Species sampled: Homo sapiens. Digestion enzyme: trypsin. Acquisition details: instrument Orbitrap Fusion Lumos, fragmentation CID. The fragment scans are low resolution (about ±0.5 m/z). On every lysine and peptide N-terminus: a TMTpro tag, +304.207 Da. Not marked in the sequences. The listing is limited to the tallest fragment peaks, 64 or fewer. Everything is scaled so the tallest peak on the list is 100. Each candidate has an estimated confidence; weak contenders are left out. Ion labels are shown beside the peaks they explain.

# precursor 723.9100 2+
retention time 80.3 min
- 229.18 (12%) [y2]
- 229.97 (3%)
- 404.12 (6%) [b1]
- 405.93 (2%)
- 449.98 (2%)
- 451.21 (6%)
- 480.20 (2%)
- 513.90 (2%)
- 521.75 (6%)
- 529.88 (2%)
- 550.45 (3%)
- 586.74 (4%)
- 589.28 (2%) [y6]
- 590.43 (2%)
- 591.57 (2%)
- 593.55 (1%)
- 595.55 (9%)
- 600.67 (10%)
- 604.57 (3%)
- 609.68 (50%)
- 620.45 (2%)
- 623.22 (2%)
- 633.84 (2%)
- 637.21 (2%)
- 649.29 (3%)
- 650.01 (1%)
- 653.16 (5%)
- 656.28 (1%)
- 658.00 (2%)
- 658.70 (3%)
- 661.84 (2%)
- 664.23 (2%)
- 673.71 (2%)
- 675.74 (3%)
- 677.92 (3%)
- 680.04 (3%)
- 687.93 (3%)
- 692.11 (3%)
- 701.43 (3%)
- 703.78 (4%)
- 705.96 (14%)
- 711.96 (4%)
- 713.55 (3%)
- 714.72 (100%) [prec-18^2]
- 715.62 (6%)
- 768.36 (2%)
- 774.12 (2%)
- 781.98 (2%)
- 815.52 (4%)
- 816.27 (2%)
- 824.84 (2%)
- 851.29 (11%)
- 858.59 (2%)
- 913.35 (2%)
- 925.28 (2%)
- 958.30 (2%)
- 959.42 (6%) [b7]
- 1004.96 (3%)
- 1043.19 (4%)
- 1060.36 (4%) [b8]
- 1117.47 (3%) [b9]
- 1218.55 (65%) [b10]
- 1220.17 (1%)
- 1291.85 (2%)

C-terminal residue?
Leucine or isoleucine (L/I)

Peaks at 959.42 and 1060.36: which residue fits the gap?
For a gap of 100.94, the match is threonine (T), with residue mass 101.05.

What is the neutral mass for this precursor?
1445.805 Da. Working: subtract the proton mass 1.00728 from the m/z, then multiply by 2.

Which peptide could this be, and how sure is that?
VTGPQATTGTPL
Estimated confidence: 98%
Other contenders: none

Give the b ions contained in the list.
b1, b7, b8, b9 and b10.

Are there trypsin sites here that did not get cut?
No site was missed.